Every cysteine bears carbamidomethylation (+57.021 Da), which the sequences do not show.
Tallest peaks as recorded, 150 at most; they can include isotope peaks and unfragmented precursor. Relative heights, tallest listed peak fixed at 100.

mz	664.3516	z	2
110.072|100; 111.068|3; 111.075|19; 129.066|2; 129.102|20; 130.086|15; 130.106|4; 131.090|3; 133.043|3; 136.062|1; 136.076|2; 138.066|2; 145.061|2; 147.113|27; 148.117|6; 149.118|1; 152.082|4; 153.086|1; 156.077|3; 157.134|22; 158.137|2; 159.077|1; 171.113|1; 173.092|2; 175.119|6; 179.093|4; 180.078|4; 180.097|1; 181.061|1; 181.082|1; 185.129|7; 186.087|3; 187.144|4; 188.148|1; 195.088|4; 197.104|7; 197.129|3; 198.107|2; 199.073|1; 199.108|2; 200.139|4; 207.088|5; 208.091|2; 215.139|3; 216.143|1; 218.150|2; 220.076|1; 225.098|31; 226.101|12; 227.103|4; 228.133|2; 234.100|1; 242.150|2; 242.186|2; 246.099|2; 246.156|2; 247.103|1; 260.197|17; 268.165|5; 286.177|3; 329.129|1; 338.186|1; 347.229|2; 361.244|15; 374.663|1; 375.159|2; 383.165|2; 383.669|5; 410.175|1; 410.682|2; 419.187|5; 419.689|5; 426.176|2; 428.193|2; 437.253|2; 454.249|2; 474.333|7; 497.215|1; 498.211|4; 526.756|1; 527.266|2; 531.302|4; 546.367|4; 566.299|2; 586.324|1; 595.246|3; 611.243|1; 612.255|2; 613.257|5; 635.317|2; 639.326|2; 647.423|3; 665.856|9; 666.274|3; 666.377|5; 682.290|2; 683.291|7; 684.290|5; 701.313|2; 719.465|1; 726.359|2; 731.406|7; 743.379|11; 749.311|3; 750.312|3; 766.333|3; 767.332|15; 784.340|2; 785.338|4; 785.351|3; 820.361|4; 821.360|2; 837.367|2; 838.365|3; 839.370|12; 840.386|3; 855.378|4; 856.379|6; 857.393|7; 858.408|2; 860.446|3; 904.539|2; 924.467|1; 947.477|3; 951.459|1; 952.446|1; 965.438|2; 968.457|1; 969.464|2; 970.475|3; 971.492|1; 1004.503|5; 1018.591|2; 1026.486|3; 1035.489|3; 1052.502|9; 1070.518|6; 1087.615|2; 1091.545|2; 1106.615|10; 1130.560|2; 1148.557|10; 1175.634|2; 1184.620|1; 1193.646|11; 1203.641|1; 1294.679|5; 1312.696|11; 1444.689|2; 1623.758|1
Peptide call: HSSNANATALTLK, probability 0.99
Modified residues: none; Monoisotopic mass: 1326.6892 Da; Mass error: -0.4 ppm; Share of listed intensity explained: 42%
Labelled peaks:
- y1, 147.11
- y2, 260.20
- y3, 361.24
- y4, 474.33
- b2, 225.10
- b4, 426.18
- b5, 497.22
- b7, 682.29
- y1-H2O, 129.10
- y1-NH3, 130.09
- y2-H2O, 242.19
- b2-H2O, 207.09
- b8-H2O++, 383.17
- a2, 197.10
- internal TAL-H2O, 268.17
- internal TAL, 286.18
- imm. H, 110.07
- imm. H iso1, 111.08
- y1-H2O iso1, 130.11
- y1-NH3 iso1, 131.09
- y1 iso1, 148.12
- y1 iso2, 149.12
- a2 iso1, 198.11
- b2-H2O iso1, 208.09
- b2 iso1, 226.10
- b2 iso2, 227.10

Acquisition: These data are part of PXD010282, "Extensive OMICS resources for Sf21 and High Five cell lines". The study's record names Spodoptera frugiperda and Trichoplusia ni. Sample details: strain: Sf21; material: cells; extract: tryptic peptides, high pH reversed-phase prefractionated; method: MaxQuant Andromeda peak list, HCD FTMS. enzyme=trypsin. The software merged each recognised isotope cluster into one peak at charge 1.